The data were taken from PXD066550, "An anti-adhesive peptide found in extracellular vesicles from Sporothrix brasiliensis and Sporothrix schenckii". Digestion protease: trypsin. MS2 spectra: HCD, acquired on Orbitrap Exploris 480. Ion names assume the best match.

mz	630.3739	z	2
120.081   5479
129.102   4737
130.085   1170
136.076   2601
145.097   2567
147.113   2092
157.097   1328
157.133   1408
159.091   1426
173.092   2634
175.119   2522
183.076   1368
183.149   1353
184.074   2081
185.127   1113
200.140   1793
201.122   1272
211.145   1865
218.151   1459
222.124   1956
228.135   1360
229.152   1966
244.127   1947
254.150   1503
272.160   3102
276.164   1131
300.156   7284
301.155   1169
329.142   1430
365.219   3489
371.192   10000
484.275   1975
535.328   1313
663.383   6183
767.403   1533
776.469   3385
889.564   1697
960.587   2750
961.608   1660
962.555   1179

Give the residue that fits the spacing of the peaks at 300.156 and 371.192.
The residue mass of alanine (A) is 71.037, which matches the gap of 71.036.

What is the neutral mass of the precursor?
Subtract 1.00728 from the m/z and multiply the result by 2: 1258.733 Da.

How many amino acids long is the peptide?
It has 13 residues.

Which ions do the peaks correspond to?
immonium F (120.081), y1-H2O (129.102), y1-NH3 (130.085), y1 (147.113), int(GV) (157.097), int(AL-CO) (157.133), a2 (173.092), b2-H2O (183.076), int(AL) (185.127), y2-H2O (200.140), y2-NH3 (201.122), y2 (218.151), int(GVA) (228.135), a3 (272.160), b3 (300.156), y3 (365.219), b4 (371.192), b5 (484.275), y5 (535.328), y7 (663.383), y8 (776.469), y10 (960.587)

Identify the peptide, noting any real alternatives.
[Acetyl]-TGVALLGAGIFAK
Confidence: high, 99%
Alternative assignments: none

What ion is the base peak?
The peak at m/z 371.192 belongs to b4, i.e. the first 4 residues (TGVA), charge 1+.

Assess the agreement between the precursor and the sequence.
The calculated value is m/z 630.3715, and the resulting error is +3.7 ppm.